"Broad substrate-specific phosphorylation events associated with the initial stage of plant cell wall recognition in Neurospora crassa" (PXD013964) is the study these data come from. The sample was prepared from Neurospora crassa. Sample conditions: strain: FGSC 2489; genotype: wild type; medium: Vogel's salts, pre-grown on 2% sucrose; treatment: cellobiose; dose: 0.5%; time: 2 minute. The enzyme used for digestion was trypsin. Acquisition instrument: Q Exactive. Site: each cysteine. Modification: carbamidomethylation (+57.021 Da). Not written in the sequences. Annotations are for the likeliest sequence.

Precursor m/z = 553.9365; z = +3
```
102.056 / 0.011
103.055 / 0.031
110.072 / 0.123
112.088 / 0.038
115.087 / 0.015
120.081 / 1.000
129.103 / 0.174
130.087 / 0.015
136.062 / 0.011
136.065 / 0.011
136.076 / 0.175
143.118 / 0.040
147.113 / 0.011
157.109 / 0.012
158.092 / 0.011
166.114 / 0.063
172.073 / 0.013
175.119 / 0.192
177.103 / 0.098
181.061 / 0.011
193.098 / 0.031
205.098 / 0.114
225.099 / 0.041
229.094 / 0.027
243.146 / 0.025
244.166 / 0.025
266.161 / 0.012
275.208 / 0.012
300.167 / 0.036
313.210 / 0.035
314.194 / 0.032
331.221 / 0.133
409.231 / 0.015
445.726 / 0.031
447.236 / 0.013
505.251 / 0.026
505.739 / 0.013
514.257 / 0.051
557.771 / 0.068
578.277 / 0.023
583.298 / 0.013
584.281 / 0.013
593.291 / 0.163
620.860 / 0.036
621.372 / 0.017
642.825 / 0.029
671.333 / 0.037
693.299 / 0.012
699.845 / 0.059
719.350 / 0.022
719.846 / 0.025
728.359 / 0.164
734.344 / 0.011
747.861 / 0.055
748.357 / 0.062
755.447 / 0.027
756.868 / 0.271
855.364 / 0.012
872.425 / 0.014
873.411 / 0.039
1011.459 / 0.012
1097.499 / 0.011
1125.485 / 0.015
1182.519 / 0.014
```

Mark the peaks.
175.12 y1 +R | 331.22 y2 +R | 166.11 y2 2+ | 445.73 y8 2+ | 514.26 y9 2+ +H | 557.77 y10 2+ +S | 593.29 y11 2+ +A | 642.83 y12 2+ +V | 671.33 y13 2+ +G | 699.85 y14 2+ +G | 728.36 y15 2+ +G | 756.87 y16 2+ +G | 205.10 b2 +FG | 157.11 y1-H2O | 158.09 y1-NH3 | 313.21 y2-H2O | 314.19 y2-NH3 | 873.41 y8-NH3 | 505.25 y9-H2O 2+ | 505.74 y9-NH3 2+ | 1097.50 y10-NH3 | 584.28 y11-H2O 2+ | 719.35 y15-H2O 2+ | 719.85 y15-NH3 2+ | 747.86 y16-H2O 2+ | 748.36 y16-NH3 2+ | 1011.46 b12-H2O | 734.34 b16-H2O 2+ | 177.10 a2 | 172.07 GGG internal | 225.10 SH internal | 229.09 GGGG internal | 110.07 immonium H | 112.09 immonium R-NH3 | 120.08 immonium F

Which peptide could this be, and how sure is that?
#1 FGGGGVASHSATNADRR (99%)

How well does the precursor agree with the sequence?
Error in ppm: +0.2 (calculated m/z 553.9364).

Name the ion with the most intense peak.
The signal at m/z 120.081 corresponds to immonium F, namely the immonium ion of phenylalanine.

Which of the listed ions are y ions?
y1, y2, y8, y9, y10, y11, y12, y13, y14, y15 and y16.

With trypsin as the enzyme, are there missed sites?
Yes, 1: after R16.